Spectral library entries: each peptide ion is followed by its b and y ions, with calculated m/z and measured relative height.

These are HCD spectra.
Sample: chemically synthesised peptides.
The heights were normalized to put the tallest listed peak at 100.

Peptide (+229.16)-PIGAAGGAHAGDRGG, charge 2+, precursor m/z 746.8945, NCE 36
289.162  100 y3+
440.307  53 b2+
461.210  16 y5+
481.274  28 b9++
497.328  24 b3+
516.793  26 b10++
532.247  11 y6+
545.304  10 b11++
568.366  27 b4+
602.817  29 b12++
639.403  25 b5+
669.306  15 y7+
680.868  23 b13++
753.446  20 b7+
797.365  13 y9+
824.483  50 b8+
854.386  33 y10+
925.423  28 y11+
961.542  19 b9+
1053.482  95 y13+
1166.566  26 y14+
1204.627  21 b12+

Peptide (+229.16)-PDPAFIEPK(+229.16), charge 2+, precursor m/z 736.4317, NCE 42
327.223  1 b1+
376.276  14 y1+
442.250  100 b2+
473.328  75 y2+
539.303  2 b3+
602.371  7 y3+
610.340  9 b4+
715.455  3 y4+
757.408  12 b5+
862.524  2 y5+
870.492  5 b6+
999.535  4 b7+
1030.613  5 y7+

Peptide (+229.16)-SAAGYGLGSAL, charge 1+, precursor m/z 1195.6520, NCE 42
132.102  2 y1+
203.139  3 y2+
317.202  91 b1+
388.239  100 b2+
459.276  74 b3+
516.298  96 b4+
679.361  35 b5+
736.383  39 b6+
849.467  6 b7+
906.488  5 b8+
993.520  2 b9+

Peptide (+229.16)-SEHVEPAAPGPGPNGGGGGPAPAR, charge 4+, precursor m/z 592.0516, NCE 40
175.119  79 y1+
292.156  71 b3++
341.685  15 y8++
343.209  51 y3+
406.211  65 b5++
446.245  54 b2+
454.737  44 b6++
490.256  41 b7++
511.299  47 y5+
525.775  52 b8++
568.320  18 y6+
583.304  88 b3+
602.812  24 b10++
625.342  23 y7+
682.372  68 b4+
739.385  36 y9+
796.406  56 y10+
811.415  100 b5+
910.449  35 y11+
979.505  15 b7+
1007.502  31 y12+
1050.542  31 b8+
1064.523  16 y13+